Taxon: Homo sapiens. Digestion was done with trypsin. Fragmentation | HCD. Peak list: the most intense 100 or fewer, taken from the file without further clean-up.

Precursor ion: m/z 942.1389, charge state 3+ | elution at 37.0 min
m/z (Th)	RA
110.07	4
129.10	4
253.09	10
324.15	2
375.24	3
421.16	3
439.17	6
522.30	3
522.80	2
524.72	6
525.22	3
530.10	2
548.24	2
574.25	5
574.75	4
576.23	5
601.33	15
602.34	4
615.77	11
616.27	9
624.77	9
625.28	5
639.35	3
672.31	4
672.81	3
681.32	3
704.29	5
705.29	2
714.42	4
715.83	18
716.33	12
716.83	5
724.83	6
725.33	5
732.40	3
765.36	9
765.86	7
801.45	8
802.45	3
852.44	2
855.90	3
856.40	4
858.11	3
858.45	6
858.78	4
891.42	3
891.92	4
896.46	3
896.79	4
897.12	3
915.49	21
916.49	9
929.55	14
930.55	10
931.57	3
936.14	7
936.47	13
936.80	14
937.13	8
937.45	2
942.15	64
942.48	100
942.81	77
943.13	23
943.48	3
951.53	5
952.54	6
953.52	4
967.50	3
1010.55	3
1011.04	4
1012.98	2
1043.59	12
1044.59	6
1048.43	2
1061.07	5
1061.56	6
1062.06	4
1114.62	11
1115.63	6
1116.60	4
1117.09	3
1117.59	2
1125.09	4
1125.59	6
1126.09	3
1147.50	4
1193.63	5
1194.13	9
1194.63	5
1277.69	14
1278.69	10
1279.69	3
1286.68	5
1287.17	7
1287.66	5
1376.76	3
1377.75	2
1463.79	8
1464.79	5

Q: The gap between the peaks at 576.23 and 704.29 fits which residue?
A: The match is glutamine (Q): gap 128.06, residue mass 128.06.

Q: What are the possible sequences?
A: HDWHQTGGEVTISVYAKNSLPELSR - very high

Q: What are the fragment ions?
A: H immonium at 110.07; b(2) at 253.09; WH internal at 324.15; y(3) at 375.24; b(3)-H2O at 421.16; b(3) at 439.17; y(9)(2+) at 522.30; y(9)(2+) 13C at 522.80; b(9)(2+) at 524.72; b(9)(2+) 13C at 525.22; a(4) at 548.24; b(10)(2+) at 574.25; b(10)(2+) 13C at 574.75; b(4) at 576.23; y(5) at 601.33; y(5) 13C at 602.34; b(11)-H2O(2+) at 615.77; b(11)-H2O(2+) 13C at 616.27; b(11)(2+) at 624.77; b(11)(2+) 13C at 625.28; y(11)(2+) at 639.35; b(12)-H2O(2+) at 672.31; b(12)-H2O(2+) 13C at 672.81; b(12)(2+) at 681.32; b(5) at 704.29; b(5) 13C at 705.29; y(6) at 714.42; b(13)-H2O(2+) at 715.83; b(13)-H2O(2+) 13C at 716.33; b(13)-H2O(2+) 13C2 at 716.83; b(13)(2+) at 724.83; b(13)(2+) 13C at 725.33; y(13)(2+) at 732.40; b(14)-H2O(2+) at 765.36; b(14)-H2O(2+) 13C at 765.86; y(7) at 801.45; y(7) 13C at 802.45; b(15)(2+) at 855.90; b(15)(2+) 13C at 856.40; y(23)(3+) at 858.11; y(23)(3+) 13C at 858.45; y(23)(3+) 13C2 at 858.78; b(16)(2+) at 891.42; b(16)(2+) 13C at 891.92; y(24)(3+) at 896.46; y(24)(3+) 13C at 896.79; y(24)(3+) 13C2 at 897.12; y(8) at 915.49; y(8) 13C at 916.49; p-H2O(3+) at 936.14; p-NH3(3+) at 936.47; p-NH3(3+) 13C at 936.80; p-NH3(3+) 13C2 at 937.13; p(3+) at 942.15; p(3+) 13C at 942.48; p(3+) 13C2 at 942.81; y(17)(2+) at 953.52; y(19)(2+) at 1010.55; y(19)(2+) 13C at 1011.04; y(9) at 1043.59; y(9) 13C at 1044.59; b(9) at 1048.43; y(20)(2+) at 1061.07; y(20)(2+) 13C at 1061.56; y(20)(2+) 13C2 at 1062.06; y(10) at 1114.62; y(10) 13C at 1115.63; y(21)(2+) at 1125.09; y(21)(2+) 13C at 1125.59; y(21)(2+) 13C2 at 1126.09; b(10) at 1147.50; y(22)(2+) at 1193.63; y(22)(2+) 13C at 1194.13; y(22)(2+) 13C2 at 1194.63; y(11) at 1277.69; y(11) 13C at 1278.69; y(11) 13C2 at 1279.69; y(23)(2+) at 1286.68; y(12) at 1376.76; y(12) 13C at 1377.75; y(13) at 1463.79; y(13) 13C at 1464.79